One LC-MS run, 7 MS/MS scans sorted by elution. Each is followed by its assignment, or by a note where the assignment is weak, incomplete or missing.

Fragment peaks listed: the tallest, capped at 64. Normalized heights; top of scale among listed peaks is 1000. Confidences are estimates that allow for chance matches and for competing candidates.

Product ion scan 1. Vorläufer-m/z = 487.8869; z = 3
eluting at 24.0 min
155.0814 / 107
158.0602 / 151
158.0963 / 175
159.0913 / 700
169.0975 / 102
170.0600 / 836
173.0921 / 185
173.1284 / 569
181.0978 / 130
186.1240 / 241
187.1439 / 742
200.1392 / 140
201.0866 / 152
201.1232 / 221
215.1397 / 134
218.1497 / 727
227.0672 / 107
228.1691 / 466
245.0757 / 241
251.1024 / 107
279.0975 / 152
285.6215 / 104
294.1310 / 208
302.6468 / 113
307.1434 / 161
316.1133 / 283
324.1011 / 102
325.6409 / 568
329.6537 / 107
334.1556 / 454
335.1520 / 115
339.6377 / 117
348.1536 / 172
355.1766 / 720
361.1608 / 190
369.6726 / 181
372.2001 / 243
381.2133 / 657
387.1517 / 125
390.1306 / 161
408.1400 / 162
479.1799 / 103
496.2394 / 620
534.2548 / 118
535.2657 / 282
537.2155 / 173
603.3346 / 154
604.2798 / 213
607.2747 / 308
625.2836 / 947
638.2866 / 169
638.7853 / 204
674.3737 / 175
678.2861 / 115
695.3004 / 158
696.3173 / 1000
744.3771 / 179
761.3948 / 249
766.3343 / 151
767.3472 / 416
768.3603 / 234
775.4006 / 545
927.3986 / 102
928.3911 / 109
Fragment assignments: 218.1497 y2 | 381.2133 y3 | 496.2394 y4 | 625.2836 y5 | 696.3173 y6 | 767.3472 y7 | 927.3986 y8 | 638.2866 y10^2+ | 372.2001 b2 | 535.2657 b3 | 695.3004 b4 | 348.1536 b4^2+ | 766.3343 b5 | 200.1392 y2-H2O | 201.1232 y2-NH3 | 607.2747 y5-H2O | 537.2155 y9-NH3^2+ | 355.1766 b2-NH3 | 339.6377 b4-NH3^2+ | 173.0921 internal AE-CO | 201.0866 internal AE | 227.0672 internal ED-H2O | 245.0757 internal ED | 251.1024 internal DY-CO | 279.0975 internal DY | 316.1133 internal AED | 324.1011 internal YC[+57.0215] | 387.1517 internal AAED | 390.1306 internal EDY-H2O | 408.1400 internal EDY | 479.1799 internal AEDY | 159.0913 W immonium | 638.7853 y10^2+ M+1
Putative IDs: {"WK[+57.0215]YC[+57.0215]AAEDYAK": "75%", "anything else": "25%"}

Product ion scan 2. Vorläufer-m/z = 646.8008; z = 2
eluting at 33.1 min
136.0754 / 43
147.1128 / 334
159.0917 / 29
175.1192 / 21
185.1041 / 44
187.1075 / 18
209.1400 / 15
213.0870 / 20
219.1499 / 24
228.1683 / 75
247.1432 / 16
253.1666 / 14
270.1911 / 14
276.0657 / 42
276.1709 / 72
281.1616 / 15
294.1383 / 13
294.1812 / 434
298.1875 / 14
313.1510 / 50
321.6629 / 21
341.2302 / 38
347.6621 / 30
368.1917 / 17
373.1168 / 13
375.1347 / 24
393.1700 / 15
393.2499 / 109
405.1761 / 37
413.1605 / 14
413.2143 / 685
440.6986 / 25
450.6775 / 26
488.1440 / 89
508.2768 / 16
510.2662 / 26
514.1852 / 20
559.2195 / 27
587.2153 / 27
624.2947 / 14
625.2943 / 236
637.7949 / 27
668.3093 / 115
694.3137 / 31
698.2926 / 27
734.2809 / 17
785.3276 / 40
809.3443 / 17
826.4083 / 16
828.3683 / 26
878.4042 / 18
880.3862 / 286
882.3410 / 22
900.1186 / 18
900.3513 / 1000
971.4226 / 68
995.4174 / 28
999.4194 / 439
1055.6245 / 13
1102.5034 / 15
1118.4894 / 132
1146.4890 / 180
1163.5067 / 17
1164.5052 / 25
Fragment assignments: 147.1128 y1 | 294.1812 y2 | 393.2499 y3 | 508.2768 y4 | 668.3093 y5 | 880.3862 y7 | 440.6986 y7^2+ | 995.4174 y8 | 185.1041 b1 | 298.1875 b2 | 413.2143 b3 | 510.2662 b4 | 625.2943 b5 | 313.1510 b5^2+ | 785.3276 b6 | 393.1700 b6^2+ | 900.3513 b7 | 450.6775 b7^2+ | 999.4194 b8 | 1146.4890 b9 | 276.1709 y2-H2O | 281.1616 b2-NH3 | 882.3410 b7-H2O | 270.1911 a2 | 971.4226 a8 | 1118.4894 a9 | 637.7949 precursor-H2O^2+ | 213.0870 internal DP | 219.1499 internal VF-CO | 247.1432 internal VF | 276.0657 internal DC[+57.0215] | 373.1168 internal PDC[+57.0215] | 375.1347 internal C[+57.0215]DV | 488.1440 internal DPDC[+57.0215] | 587.2153 internal PDC[+57.0215]DV | 734.2809 internal PDC[+57.0215]DVF
Putative IDs: {"[+27.9949]-RIDPDC[+57.0215]DVFK": "85%", "anything else": "15%"}
Precursor mass error: +0.3 ppm
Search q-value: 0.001

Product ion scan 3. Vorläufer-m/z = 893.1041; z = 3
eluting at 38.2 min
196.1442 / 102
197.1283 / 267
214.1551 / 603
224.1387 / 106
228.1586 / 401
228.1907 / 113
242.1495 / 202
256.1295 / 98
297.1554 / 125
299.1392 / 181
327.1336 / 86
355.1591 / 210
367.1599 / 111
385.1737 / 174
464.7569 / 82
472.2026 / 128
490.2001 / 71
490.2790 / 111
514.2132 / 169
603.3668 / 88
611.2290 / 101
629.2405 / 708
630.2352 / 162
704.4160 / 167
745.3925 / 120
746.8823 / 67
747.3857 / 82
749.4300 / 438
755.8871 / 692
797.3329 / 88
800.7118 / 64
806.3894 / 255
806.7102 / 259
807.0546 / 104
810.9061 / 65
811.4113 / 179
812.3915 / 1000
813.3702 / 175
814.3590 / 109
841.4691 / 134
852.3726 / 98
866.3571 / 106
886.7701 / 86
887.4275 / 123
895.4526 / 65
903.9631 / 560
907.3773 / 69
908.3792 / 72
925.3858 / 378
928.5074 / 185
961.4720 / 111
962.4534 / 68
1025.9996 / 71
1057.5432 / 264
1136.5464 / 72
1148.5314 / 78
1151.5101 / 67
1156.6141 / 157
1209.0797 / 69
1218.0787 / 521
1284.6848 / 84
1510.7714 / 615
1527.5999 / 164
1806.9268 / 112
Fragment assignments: 490.2790 y4 | 603.3668 y5 | 704.4160 y6 | 841.4691 y7 | 928.5074 y8 | 464.7569 y8^2+ | 1057.5432 y9 | 1156.6141 y10 | 1284.6848 y11 | 1510.7714 y13 | 755.8871 y13^2+ | 1806.9268 y16 | 903.9631 y16^2+ | 961.4720 y17^2+ | 1025.9996 y18^2+ | 1218.0787 y22^2+ | 812.3915 y22^3+ | 242.1495 b2 | 746.8823 y13-H2O^2+ | 747.3857 y13-NH3^2+ | 810.9061 y14-H2O^2+ | 811.4113 y14-NH3^2+ | 895.4526 y16-NH3^2+ | 1209.0797 y22-H2O^2+ | 224.1387 b2-H2O | 852.3726 b8-H2O | 1148.5314 b11-H2O | 214.1551 a2 | 886.7701 precursor-H2O^3+ | 256.1295 internal PGT | 297.1554 internal PAQ | 355.1591 internal QPE | 385.1737 internal PGTE | 514.2132 internal PGTEE | 629.2405 internal PGTEED
Putative IDs: {"QLPGTEEDPAQPEQVESHTLAMLR isolated at M+1": "99%"}
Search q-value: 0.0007

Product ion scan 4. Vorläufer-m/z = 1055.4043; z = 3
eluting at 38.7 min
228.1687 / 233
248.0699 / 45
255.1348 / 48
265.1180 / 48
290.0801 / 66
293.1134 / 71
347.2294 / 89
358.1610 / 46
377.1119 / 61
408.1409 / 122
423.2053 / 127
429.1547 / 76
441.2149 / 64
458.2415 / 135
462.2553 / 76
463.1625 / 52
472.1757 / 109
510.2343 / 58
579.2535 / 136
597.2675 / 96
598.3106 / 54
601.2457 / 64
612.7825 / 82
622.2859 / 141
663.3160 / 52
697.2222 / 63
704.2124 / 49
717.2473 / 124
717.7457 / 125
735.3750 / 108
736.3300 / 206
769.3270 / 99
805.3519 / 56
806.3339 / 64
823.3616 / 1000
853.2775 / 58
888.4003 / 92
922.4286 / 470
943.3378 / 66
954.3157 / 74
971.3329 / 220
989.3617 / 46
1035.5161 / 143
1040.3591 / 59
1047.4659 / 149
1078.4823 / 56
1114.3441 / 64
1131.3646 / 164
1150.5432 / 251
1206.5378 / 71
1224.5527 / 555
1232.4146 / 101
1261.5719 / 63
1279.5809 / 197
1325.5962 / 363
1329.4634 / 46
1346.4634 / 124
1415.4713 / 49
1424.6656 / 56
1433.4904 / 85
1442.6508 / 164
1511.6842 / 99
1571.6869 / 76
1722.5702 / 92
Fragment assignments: 347.2294 y3 | 462.2553 y4 | 622.2859 y5 | 736.3300 y6 | 823.3616 y7 | 922.4286 y8 | 1035.5161 y9 | 1150.5432 y10 | 1279.5809 y11 | 1442.6508 y12 | 1571.6869 y13 | 429.1547 b4 | 704.2124 b6 | 971.3329 b9 | 1131.3646 b10 | 1232.4146 b11 | 1346.4634 b12 | 1433.4904 b13 | 1722.5702 b15 | 805.3519 y7-H2O | 806.3339 y7-NH3 | 1261.5719 y11-H2O | 954.3157 b9-NH3 | 1114.3441 b10-NH3 | 1415.4713 b13-H2O | 943.3378 a9 | 248.0699 internal SC[+57.0215] | 265.1180 internal EY-CO | 290.0801 internal C[+57.0215]E | 293.1134 internal EY | 358.1610 internal EDL | 377.1119 internal SC[+57.0215]E | 408.1409 internal YED | 463.1625 internal C[+57.0215]TNS
Putative IDs: {"C[+57.0215]PGNC[+57.0215]DN[-17.0265]GLC[+57.0215]TNSC[+57.0215]EYEDLVSNC[+57.0215]DSLK": "70%", "anything else": "30%"}

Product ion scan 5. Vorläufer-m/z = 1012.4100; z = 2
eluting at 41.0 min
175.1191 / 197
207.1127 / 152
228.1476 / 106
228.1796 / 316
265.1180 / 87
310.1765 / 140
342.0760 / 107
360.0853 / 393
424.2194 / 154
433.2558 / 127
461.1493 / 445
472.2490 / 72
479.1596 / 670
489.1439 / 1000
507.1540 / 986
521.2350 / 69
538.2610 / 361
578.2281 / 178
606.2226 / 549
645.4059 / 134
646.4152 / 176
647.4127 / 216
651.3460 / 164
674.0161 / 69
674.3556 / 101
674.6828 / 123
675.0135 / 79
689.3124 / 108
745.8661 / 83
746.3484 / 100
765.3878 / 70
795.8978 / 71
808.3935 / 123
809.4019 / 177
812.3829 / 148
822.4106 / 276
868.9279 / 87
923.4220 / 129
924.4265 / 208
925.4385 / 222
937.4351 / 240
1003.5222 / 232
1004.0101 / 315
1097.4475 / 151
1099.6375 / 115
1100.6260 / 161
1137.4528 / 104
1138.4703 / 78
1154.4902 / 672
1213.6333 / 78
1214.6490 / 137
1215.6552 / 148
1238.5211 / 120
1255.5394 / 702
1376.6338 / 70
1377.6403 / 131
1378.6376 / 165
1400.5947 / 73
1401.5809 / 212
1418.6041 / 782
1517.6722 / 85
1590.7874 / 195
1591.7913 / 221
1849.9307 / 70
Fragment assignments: 310.1765 y2 | 424.2194 y3 | 538.2610 y4 | 651.3460 y5 | 765.3878 y6 | 822.4106 y7 | 937.4351 y8 | 1154.4902 y10 | 1255.5394 y11 | 1418.6041 y12 | 1517.6722 y13 | 360.0853 b3 | 507.1540 b4 | 606.2226 b5 | 521.2350 y4-NH3 | 1137.4528 y10-NH3 | 1238.5211 y11-NH3 | 1400.5947 y12-H2O | 1401.5809 y12-NH3 | 342.0760 b3-H2O | 489.1439 b4-H2O | 479.1596 a4 | 578.2281 a5 | 265.1180 internal YT
Putative IDs: {"C[+39.9949]ESFVYTGC[+57.0215]DGNLNNYK": "70%", "anything else": "30%"}

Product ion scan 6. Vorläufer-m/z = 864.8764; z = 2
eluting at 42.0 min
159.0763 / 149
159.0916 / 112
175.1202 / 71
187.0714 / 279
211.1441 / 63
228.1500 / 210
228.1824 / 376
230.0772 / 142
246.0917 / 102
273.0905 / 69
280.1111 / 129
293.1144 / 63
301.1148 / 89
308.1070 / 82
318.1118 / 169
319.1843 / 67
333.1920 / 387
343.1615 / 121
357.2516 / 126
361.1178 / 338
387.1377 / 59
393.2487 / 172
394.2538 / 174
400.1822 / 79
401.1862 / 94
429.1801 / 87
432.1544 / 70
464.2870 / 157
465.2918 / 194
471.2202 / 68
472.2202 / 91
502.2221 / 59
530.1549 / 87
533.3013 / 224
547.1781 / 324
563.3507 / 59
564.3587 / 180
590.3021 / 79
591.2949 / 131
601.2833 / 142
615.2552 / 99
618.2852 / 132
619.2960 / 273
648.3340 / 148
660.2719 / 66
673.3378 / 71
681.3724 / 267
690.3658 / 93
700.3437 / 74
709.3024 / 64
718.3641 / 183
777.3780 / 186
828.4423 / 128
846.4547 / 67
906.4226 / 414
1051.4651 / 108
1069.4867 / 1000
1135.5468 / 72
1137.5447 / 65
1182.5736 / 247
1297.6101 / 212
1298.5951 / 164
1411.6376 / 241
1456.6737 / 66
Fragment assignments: 333.1920 y2 | 533.3013 y4 | 648.3340 y5 | 777.3780 y6 | 906.4226 y7 | 1069.4867 y8 | 1182.5736 y9 | 1297.6101 y10 | 1411.6376 y11 | 187.0714 b2 | 318.1118 b3 | 432.1544 b4 | 547.1781 b5 | 660.2719 b6 | 1051.4651 y8-H2O | 530.1549 b5-NH3 | 159.0763 a2 | 230.0772 internal ND | 246.0917 internal MN | 293.1144 internal YE | 343.1615 internal NDI | 361.1178 internal MND | 159.0916 W immonium
Putative IDs: {"DAMNDIYEEDSIWK": "99%"}
Precursor mass error: +2.0 ppm
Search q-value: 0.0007

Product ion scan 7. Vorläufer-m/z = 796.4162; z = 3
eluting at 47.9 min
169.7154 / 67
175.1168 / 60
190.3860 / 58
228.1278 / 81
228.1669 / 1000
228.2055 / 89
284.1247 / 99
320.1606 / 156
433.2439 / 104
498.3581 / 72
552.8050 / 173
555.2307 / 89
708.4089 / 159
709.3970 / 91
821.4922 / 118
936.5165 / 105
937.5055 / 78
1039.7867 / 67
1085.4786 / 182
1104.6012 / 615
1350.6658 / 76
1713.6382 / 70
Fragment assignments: 175.1168 y1 | 708.4089 y6 | 821.4922 y7 | 936.5165 y8 | 1104.6012 y10 | 552.8050 y10^2+ | 320.1606 b3 | 433.2439 b4 | 284.1247 internal PAD
Putative IDs: {"GVYIVGSSGFDSIPADLGVIYTR isolated at M+1": "90%"}
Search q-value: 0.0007

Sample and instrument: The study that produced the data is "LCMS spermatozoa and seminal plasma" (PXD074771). The analysed material came from Equus caballus. Experimental condition: material: spermatozoa (semen pellet). The protease used was trypsin. Measured on Q Exactive HF (HCD).